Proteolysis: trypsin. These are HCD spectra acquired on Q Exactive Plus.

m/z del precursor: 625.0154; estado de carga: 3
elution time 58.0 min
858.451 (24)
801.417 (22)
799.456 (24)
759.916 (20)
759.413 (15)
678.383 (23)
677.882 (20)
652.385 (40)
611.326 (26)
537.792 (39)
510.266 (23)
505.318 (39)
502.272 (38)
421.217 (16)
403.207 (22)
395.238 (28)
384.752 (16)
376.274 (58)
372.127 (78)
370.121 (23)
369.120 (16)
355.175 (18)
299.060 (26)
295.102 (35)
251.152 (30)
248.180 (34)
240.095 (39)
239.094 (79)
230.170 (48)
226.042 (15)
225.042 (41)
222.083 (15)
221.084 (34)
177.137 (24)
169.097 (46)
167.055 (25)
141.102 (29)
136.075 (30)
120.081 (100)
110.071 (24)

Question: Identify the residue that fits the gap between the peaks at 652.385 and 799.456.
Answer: The gap comes to 147.071. The residue that fits is phenylalanine (F), residue mass 147.068.

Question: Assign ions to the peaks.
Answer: 120.081 [immonium F], 136.075 [immonium Y], 230.170 [intact tag], 251.152 [b2 2+], 376.274 [y1], 502.272 [b6 2+], 505.318 [y2], 537.792 [b7 2+], 611.326 [b8 2+], 652.385 [y3], 799.456 [y4]

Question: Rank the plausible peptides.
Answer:
* [TMT6plex]-RDPEIYAFFEK[TMT6plex] (0.99)

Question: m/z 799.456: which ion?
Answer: m/z 799.456 is identified as y4, representing the last 4 residues (FFEK), charge 1+.